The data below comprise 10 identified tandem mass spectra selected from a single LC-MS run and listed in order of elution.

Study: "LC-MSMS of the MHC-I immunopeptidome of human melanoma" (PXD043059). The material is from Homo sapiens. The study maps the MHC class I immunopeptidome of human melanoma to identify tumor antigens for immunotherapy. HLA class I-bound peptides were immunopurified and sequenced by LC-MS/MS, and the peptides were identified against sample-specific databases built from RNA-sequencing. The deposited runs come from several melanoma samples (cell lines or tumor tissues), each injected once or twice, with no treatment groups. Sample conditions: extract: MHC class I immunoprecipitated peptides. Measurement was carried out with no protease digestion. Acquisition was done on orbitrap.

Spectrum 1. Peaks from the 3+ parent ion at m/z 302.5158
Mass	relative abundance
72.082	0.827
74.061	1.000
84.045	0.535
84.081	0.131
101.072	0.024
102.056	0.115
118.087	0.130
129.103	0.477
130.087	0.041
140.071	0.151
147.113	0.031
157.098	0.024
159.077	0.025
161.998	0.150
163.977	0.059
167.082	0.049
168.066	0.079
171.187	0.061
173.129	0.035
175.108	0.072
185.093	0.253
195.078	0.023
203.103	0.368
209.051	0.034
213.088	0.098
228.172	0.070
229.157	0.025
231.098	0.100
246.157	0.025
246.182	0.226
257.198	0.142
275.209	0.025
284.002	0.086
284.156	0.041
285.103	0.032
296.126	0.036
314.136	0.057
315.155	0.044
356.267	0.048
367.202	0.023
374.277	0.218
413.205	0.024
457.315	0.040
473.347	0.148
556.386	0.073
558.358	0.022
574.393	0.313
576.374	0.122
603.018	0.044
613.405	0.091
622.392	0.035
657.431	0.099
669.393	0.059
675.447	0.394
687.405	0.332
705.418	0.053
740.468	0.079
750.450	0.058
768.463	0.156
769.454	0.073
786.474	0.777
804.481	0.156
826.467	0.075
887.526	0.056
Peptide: TETTVKKV (confidence 0.99)
Precursor mass error: +2.9 ppm
Share of listed intensity explained: 66%
Taxon: Homo sapiens
Observed mass: 904.526 Da
Residues the ladder does not order: none
Ion assignments: a1 (74.061); imm V (72.082); y7-H2O (786.474); imm E-H2O (84.045); y6 (675.447); a2 (203.103); y5 (574.393); y2 (246.182); y3 (374.277); y7 (804.481); y4 (473.347); internal KK (257.198); imm K-NH3 (84.081); y1 (118.087); imm E (102.056); b2 (231.098); y6-H2O (657.431); b2-H2O (213.088); y5-H2O (556.386); y2-H2O (228.172); b3-H2O (314.136); y3-H2O (356.267); internal TVKK (457.315); y2-NH3 (229.157)

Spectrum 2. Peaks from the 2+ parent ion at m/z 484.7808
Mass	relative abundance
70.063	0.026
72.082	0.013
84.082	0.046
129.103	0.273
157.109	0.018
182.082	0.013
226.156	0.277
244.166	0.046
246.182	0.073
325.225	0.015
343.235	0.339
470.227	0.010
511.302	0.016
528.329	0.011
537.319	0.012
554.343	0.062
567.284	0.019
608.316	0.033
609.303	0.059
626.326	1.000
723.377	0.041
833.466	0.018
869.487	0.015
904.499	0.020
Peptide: RPISGDPKV (confidence 0.90)
Precursor mass error: +2.0 ppm
Share of listed intensity explained: 79%
Taxon: Homo sapiens
Observed mass: 967.547 Da
Residues the ladder does not order: R1-G5, K8-V9
Ion assignments: b6 (626.326); y3 (343.235); internal PK (226.156); y2 (246.182); b6-NH3 (609.303); imm K-NH3 (84.082); b7 (723.377); b6-H2O (608.316); b8-H2O (833.466); b5 (511.302); y3-H2O (325.225); imm V (72.082); internal PISGD (470.227)

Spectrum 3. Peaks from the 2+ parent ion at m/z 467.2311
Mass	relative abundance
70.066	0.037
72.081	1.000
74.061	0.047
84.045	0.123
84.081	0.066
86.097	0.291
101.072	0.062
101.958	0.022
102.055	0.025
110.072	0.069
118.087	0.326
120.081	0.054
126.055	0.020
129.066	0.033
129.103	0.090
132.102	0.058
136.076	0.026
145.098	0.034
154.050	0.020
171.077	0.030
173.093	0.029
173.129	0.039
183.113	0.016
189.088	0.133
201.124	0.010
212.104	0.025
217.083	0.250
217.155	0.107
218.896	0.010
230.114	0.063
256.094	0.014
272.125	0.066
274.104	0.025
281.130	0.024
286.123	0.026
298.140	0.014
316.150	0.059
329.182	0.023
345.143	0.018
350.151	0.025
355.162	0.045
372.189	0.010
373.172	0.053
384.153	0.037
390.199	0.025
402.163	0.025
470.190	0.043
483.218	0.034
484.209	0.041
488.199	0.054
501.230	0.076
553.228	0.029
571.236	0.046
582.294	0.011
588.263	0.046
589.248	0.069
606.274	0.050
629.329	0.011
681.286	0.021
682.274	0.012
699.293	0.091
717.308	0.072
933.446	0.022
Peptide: SEVGDTQVV (confidence 0.99)
Precursor mass error: +2.7 ppm
Share of listed intensity explained: 66%
Taxon: Homo sapiens
Observed mass: 932.448 Da
Residues the ladder does not order: S1-E2
Ion assignments: imm V (72.081); y1 (118.087); b2 (217.083); a2 (189.088); imm E-H2O (84.045); y2 (217.155); b7-H2O (699.293); b7 (717.308); b6 (589.248); internal VGD (272.125); internal TQ (230.114); imm Q (101.072); b3 (316.150); b5 (488.199); b4 (373.172); imm T (74.061); b6-H2O (571.236); b4-H2O (355.162); b5-H2O (470.190); internal GDTQ (402.163); internal TQ-H2O (212.104); internal GDT (274.104); imm E (102.055); internal TQV (329.182); internal DTQ (345.143); b3-H2O (298.140); internal GDT-H2O (256.094)

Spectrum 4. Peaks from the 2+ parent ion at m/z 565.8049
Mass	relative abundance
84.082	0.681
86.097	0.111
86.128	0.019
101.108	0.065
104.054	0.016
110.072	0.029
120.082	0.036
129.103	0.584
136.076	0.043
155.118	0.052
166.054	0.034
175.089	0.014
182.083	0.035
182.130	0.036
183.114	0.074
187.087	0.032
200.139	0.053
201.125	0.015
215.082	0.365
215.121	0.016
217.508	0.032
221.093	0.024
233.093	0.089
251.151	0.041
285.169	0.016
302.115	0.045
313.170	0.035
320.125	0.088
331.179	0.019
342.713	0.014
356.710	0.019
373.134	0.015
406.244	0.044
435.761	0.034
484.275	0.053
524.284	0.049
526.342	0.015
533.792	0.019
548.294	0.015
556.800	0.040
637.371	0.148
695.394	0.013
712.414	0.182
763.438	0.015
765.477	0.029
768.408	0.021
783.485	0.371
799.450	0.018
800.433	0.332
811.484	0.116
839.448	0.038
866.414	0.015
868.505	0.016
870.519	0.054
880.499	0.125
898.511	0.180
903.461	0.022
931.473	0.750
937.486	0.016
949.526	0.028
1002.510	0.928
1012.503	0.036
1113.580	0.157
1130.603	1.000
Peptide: KAMYIRVSY (confidence 0.99)
Precursor mass error: -0.1 ppm
Share of listed intensity explained: 58%
Taxon: Homo sapiens
Observed mass: 1129.595 Da
Residues the ladder does not order: V7-S8
Ion assignments: precursor (1130.603); y8 (1002.510); y7 (931.473); imm K-NH3 (84.082); y6 (800.433); y5 (637.371); imm L/I (86.097); b2-NH3 (183.114); a1 (101.108); b2 (200.139); y4 (524.284); imm Y (136.076); precursor-H2O²⁺ (556.800); b2-H2O (182.130); y1 (182.083); b3-H2O (313.170); b8 (949.526); b3 (331.179); imm M (104.054); b6 (763.438)

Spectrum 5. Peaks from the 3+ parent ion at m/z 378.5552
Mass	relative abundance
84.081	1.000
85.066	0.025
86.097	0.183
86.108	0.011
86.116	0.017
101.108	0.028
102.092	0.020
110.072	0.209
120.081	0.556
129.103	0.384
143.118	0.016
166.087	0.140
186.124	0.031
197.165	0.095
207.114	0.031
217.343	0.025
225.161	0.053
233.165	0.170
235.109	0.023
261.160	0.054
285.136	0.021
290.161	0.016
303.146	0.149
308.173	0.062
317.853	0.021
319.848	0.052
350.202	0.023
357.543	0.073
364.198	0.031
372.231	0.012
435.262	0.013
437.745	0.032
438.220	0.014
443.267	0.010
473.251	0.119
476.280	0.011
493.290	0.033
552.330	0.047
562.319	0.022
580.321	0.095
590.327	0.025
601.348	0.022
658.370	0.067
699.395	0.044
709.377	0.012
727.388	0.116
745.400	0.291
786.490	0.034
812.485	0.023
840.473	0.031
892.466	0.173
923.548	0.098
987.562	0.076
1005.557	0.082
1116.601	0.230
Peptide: KLFSGKGLHF (confidence 0.99)
Precursor mass error: +3.9 ppm
Share of listed intensity explained: 69%
Taxon: Homo sapiens
Observed mass: 1132.644 Da
Residues the ladder does not order: G7-L8
Ion assignments: imm K-NH3 (84.081); imm F (120.081); y7 (745.400); imm H (110.072); imm L/I (86.097); y8 (892.466); internal LF-CO (233.165); y2 (303.146); y1 (166.087); y4 (473.251); y7-H2O (727.388); y9 (1005.557); y6 (658.370); internal GLH (308.173); internal LF (261.160); b2-NH3 (225.161); internal FS-CO (207.114); b3-H2O²⁺ (186.124); y7-H2O²⁺ (364.198); a1 (101.108); internal FS (235.109); y5 (601.348); y2-H2O (285.136); y8-NH3²⁺ (438.220); b3-NH3 (372.231)

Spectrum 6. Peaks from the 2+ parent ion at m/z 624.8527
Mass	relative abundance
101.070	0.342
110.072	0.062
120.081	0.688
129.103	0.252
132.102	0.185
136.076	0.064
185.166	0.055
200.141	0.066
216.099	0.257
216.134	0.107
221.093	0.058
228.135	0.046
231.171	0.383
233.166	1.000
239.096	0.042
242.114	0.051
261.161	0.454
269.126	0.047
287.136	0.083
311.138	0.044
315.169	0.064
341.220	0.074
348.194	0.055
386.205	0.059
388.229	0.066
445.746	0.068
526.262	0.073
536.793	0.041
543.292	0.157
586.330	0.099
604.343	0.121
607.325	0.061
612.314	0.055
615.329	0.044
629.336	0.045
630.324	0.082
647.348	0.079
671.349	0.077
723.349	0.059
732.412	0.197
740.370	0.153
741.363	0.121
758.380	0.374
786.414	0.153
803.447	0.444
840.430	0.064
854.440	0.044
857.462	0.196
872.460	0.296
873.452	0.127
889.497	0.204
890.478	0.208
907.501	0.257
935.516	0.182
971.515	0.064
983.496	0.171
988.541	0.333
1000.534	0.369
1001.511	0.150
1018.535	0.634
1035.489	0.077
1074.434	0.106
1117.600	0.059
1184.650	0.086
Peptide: FLSKQQASQVL (confidence 0.99)
Precursor mass error: +2.8 ppm
Share of listed intensity explained: 64%
Taxon: Homo sapiens
Observed mass: 1247.691 Da
Residues the ladder does not order: F1-L2, K4-Q5
Ion assignments: a2 (233.166); imm F (120.081); b9 (1018.535); b2 (261.161); b7 (803.447); y2 (231.171); b9-H2O (1000.534); y9 (988.541); b8-H2O (872.460); internal SQ (216.099); b8 (890.478); b6 (732.412); y1 (132.102); b7-NH3 (786.414); b9-NH3 (1001.511); b8-NH3 (873.452); b5 (604.343); internal SK (216.134); b5-H2O (586.330); internal QAS (287.136); y3-H2O (341.220); b8²⁺ (445.746); internal QV-CO (200.141); y9-NH3 (971.515); internal SQV (315.169); internal ASQV (386.205); b10 (1117.600); b3 (348.194); internal QAS-H2O (269.126); internal QV (228.135)

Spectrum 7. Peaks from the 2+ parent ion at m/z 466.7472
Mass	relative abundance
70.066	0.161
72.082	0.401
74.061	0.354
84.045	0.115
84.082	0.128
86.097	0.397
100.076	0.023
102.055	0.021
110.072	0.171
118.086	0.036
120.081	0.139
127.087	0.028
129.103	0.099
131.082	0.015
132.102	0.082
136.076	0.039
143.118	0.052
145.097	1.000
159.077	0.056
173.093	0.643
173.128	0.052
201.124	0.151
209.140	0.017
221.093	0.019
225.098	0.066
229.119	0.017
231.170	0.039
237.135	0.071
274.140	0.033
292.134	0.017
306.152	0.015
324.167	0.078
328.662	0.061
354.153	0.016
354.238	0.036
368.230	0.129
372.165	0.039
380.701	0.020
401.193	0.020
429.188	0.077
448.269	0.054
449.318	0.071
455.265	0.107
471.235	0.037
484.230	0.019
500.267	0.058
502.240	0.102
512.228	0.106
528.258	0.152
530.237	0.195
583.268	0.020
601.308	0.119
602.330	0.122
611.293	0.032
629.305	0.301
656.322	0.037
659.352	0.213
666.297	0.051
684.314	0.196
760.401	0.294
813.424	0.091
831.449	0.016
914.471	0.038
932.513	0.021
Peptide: TATGFSHVL (confidence 0.99)
Precursor mass error: +3.8 ppm
Share of listed intensity explained: 66%
Taxon: Homo sapiens
Observed mass: 931.480 Da
Residues the ladder does not order: T1-A2
Ion assignments: a2 (145.097); b2 (173.093); imm V (72.082); imm L/I (86.097); a1 (74.061); y7 (760.401); y6 (659.352); b7-H2O (684.314); imm H (110.072); imm F (120.081); y3 (368.230); y5 (602.330); y4 (455.265); y8-H2O (813.424); y1 (132.102); internal SHV (324.167); internal GFSH (429.188); internal HV (237.135); internal SH (225.098); internal TG (159.077); y2 (231.170); internal FSH (372.165); internal FSHV (471.235); b3 (274.140); y7²⁺ (380.701); internal HV-CO (209.140); internal TG-CO (131.082)

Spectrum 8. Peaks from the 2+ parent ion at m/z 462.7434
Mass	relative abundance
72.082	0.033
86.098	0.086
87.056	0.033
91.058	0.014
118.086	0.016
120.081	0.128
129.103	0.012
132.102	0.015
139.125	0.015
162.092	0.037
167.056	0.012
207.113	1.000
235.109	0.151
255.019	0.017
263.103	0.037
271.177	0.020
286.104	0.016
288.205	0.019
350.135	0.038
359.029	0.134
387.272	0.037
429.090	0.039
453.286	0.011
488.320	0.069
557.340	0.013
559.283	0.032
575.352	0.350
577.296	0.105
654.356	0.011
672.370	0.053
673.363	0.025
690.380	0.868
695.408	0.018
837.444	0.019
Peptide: SFDSTVRL (confidence 0.99)
Precursor mass error: +1.1 ppm
Share of listed intensity explained: 84%
Observed mass: 923.472 Da
Residues the ladder does not order: none
Ion assignments: a2 (207.113); y6 (690.380); y5 (575.352); b2 (235.109); imm F (120.081); imm L/I (86.098); y4 (488.320); y6-H2O (672.370); b3 (350.135); internal FD (263.103); y3 (387.272); imm V (72.082); y2-NH3 (271.177); y2 (288.205); y7 (837.444); y1 (132.102); y5-H2O (557.340)

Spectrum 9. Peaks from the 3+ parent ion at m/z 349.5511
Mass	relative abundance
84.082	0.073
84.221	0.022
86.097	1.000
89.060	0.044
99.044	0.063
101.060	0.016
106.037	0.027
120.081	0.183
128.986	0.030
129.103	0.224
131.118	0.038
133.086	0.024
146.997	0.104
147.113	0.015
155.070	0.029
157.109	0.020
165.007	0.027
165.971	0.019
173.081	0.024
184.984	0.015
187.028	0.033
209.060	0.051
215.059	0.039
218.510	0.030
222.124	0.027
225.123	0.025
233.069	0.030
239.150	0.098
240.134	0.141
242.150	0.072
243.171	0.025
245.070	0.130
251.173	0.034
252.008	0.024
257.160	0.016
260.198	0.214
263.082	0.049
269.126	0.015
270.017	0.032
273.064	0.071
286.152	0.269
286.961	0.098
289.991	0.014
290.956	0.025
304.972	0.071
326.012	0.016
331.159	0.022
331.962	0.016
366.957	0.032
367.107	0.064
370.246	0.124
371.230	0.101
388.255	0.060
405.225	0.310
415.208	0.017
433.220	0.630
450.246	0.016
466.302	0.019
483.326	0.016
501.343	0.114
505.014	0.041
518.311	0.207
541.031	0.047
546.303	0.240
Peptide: REFILQKI (confidence 0.99)
Precursor mass error: +2.9 ppm
Share of listed intensity explained: 65%
Taxon: Homo sapiens
Observed mass: 1045.631 Da
Residues the ladder does not order: R1-E2, K7-I8
Ion assignments: imm L/I (86.097); b3 (433.220); a3 (405.225); b2 (286.152); b4 (546.303); y2 (260.198); a4 (518.311); imm F (120.081); y3-H2O (370.246); y4 (501.343); y3-NH3 (371.230); imm K-NH3 (84.082); internal LQ (242.150); y3 (388.255); y4²⁺ (251.173); y2-NH3 (243.171); b3-H2O (415.208); y4-H2O (483.326); internal QK (257.160); b2-NH3 (269.126)

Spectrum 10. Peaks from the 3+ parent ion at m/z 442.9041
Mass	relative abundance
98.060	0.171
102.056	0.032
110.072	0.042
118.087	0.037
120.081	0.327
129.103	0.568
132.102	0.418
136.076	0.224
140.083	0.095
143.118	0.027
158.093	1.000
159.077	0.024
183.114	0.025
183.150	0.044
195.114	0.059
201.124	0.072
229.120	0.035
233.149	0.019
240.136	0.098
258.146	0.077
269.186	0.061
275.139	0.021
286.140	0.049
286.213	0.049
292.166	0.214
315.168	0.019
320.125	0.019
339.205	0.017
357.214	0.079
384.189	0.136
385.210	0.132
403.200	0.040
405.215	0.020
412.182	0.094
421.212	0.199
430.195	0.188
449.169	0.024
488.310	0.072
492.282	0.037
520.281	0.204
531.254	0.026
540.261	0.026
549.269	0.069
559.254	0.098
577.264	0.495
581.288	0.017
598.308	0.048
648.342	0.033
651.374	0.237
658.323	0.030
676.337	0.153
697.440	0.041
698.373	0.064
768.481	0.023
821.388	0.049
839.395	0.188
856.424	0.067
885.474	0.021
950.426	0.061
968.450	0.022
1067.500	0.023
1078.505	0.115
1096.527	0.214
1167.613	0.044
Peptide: KEGDFVYKEVI (confidence 0.99)
Precursor mass error: +2.8 ppm
Share of listed intensity explained: 57%
Taxon: Homo sapiens
Observed mass: 1325.690 Da
Residues the ladder does not order: K1-E2, K8-E9
Ion assignments: b5 (577.264); y1 (132.102); imm F (120.081); y5 (651.374); imm Y (136.076); internal YK (292.166); b9 (1096.527); internal VYKE (520.281); internal YKE (421.212); b4 (430.195); b7 (839.395); b6 (676.337); b5-H2O (559.254); b2-H2O (240.136); b4-H2O (412.182); internal KEV (357.214); b2 (258.146); y4 (488.310); internal EV-CO (201.124); a5 (549.269); b7-H2O (821.388); b10²⁺ (598.308); internal YKE-H2O (403.200); internal EV (229.120); a6 (648.342); imm E (102.056); b6-H2O (658.323); b9-NH3²⁺ (540.261); internal EGDF (449.169); b3 (315.168); internal GDF (320.125); internal KEV-H2O (339.205)